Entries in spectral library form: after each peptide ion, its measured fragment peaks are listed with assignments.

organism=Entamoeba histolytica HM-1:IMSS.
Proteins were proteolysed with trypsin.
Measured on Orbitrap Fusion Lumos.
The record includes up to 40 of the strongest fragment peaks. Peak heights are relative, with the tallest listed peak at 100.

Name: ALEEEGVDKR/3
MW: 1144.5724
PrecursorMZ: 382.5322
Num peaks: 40
120.081 9
129.102 40
130.086 15
147.113 28
157.133 100 a2
173.091 9
175.119 44 y1
183.113 11
185.129 22 b2
195.076 12
201.123 10
213.087 9
215.139 19
231.098 20
241.082 23
244.213 29
258.145 13
273.019 10
283.017 8
287.669 18 y5^2
300.203 8
303.214 72 y2
311.023 12
343.184 21 y6-18^2
352.190 14 y6^2
373.701 34
395.217 10
407.706 18 y7-18^2
418.242 26 y3
472.227 44 y8-18^2
481.233 18 y8^2
535.309 12
537.235 11
574.330 37 y5
589.306 8
607.319 14
651.303 9
685.363 10 y6-18
703.372 26 y6
832.414 13 y7
How sure: 99%

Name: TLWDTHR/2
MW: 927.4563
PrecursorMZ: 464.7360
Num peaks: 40
101.071 11
102.055 4
110.071 6 H immonium
120.081 11
129.102 14
130.086 6
136.076 17
141.102 3
143.118 5
147.113 8
158.092 4 y1-17
159.092 25 W immonium
173.128 3
175.119 22 y1
187.144 100 a2
197.129 7 b2-18
215.139 26 b2
221.145 3
225.123 3
228.134 6
234.140 3
243.134 4
244.213 23
262.651 3
300.203 17
308.177 24
349.156 27 y5-17^2
357.669 8 y5^2
361.027 8
389.250 5
413.225 29 y3
431.087 3
455.224 3
518.292 6
528.252 29 y4
579.303 3
615.345 23
686.382 16
697.305 5 y5-17
714.330 86 y5
How sure: 95%

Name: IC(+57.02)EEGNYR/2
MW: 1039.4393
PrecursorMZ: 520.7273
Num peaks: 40
129.102 19
131.118 31
133.043 13 C(cam) immonium
149.045 37
150.045 9
157.134 10
167.055 45
168.054 11
175.119 19 y1
187.071 13
221.085 9
223.064 13
239.095 12
246.127 9 a2
274.122 15 b2
281.051 28
283.048 12
290.081 9
299.062 100
301.059 43
322.161 10
344.976 23
345.976 23
346.974 13
360.029 17
361.026 13
370.688 72
415.037 10
416.038 31
417.035 24
455.180 10 y7-18^2
456.219 15
464.186 10 y7^2
509.246 31 y4
638.288 44 y5
643.314 31
740.367 44
749.319 9 y6-18
767.331 90 y6
927.361 74 y7
How sure: 99%

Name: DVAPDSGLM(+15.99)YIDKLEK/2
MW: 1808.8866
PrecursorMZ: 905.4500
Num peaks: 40
187.108 73 a2
213.087 21 int PD
215.103 94 b2
226.083 9
243.109 36
244.213 24
258.145 14 a3
276.155 15 y2
286.140 20 b3
300.119 14 int PDS
300.203 11
389.240 13 y3
390.177 27
470.226 9 int PDSGL
517.334 22 y4
632.361 18 y5
656.844 19 y11^2
730.885 43 y13-64^2
745.445 12 y6
753.878 16 y13-18^2
762.884 100 y13^2
766.405 21 y14-64^2
798.403 36 y14^2
908.508 18 y7
979.408 9
991.543 14 y8-64
1008.432 10
1050.450 15
1055.543 18 y8
1121.484 16
1222.534 16
1225.649 12 y10
1248.684 12 y11-64
1309.566 65
1312.680 15 y11
1422.650 28
1427.710 11 y12
1460.763 29 y13-64
1524.761 45 y13
1569.717 22
How sure: 99%

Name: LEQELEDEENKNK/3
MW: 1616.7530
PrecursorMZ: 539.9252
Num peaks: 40
159.076 14
171.076 33
175.119 20
197.129 16
214.086 15
215.139 100 a2
226.119 17
230.114 15 int EQ-28
240.098 32 int EQ-18
243.133 45 b2
244.213 52
246.182 29
258.108 25 int EQ
261.156 30 y2
262.086 27
295.111 24
300.204 19
302.060 15
354.166 16 b3-17
369.141 15
375.170 24
476.287 88
486.268 16 y4-17
503.230 15 y8^2
503.294 16 y4
559.769 23 y9^2
591.272 25
632.335 17 y5
634.392 25
679.315 19 b11^2
679.810 48 y11-17^2
704.358 29
761.378 15 y6
805.440 29
850.446 20
876.406 29 y7
907.429 17
964.484 17
1005.445 34 y8
1118.538 21 y9
How sure: 99%

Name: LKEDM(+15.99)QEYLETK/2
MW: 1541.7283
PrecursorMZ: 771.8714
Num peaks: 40
221.084 11
225.160 10 b2-17
230.150 24 y2-18
240.135 9
242.187 50 b2
244.213 16
248.161 100 y2
286.140 15
295.103 9
359.193 33 y3-18
371.229 29 b3
377.203 29 y3
459.256 11
486.257 16 b4
490.287 28 y4
631.203 11
653.352 31 y5
683.329 34 y11-64^2
715.329 54 y11^2
739.872 40 p-64^2
762.866 14 p-18^2
763.365 17 p-17^2
782.392 18 y6
890.394 20 b7
893.424 11 y7-17
910.451 12 y7
993.489 14 y8-64
1053.454 26 b8
1057.480 16 y8
1102.541 13 b9-64
1108.512 27 y9-64
1166.549 17 b9
1172.515 27 y9
1182.499 11
1219.543 16
1232.583 10
1237.559 64 y10-64
1283.539 17 y10-18
1295.579 18 b10
1301.557 74 y10
How sure: 99%